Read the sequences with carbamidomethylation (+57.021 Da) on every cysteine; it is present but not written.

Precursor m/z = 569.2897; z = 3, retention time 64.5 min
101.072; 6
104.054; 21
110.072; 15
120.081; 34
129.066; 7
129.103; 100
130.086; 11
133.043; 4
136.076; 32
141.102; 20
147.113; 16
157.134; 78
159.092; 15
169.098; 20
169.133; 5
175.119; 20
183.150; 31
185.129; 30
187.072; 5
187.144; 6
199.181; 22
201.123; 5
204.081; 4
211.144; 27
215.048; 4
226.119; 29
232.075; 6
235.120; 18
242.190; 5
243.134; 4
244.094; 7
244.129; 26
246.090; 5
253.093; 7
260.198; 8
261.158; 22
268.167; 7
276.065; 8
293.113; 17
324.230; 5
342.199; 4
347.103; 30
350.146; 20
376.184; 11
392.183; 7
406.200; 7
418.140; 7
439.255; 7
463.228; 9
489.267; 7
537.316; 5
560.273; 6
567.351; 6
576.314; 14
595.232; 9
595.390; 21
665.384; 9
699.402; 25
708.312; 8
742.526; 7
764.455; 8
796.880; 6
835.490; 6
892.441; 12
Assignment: ACDALGADPAVYELLK
Est. probability: 0.90
Also possible: none
Elemental formula: C75H120N18O25S | Theoretical neutral mass: 1704.8393 Da | Mass error: +4.7 ppm | Share of listed intensity explained: 26% | Bond coverage: 9 of 15 | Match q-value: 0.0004 | Neutral mass: 1704.847 Da | Residues whose order the peaks leave open: A1-C2, L5-P9, Y12-E13
Peak identities:
ion	m/z
y1	147.11
y2	260.20
y3++	187.14
y5	665.38
y6	764.46
y7	835.49
b2	232.08
b3	347.10
b4	418.14
y1-H2O	129.10
y1-NH3	130.09
a2	204.08
immonium C(cam)	133.04
immonium Y	136.08

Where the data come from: Recorded for this sample: material: cell pellet. Proteolytic enzyme: trypsin. The instrument in this experiment was Q Exactive.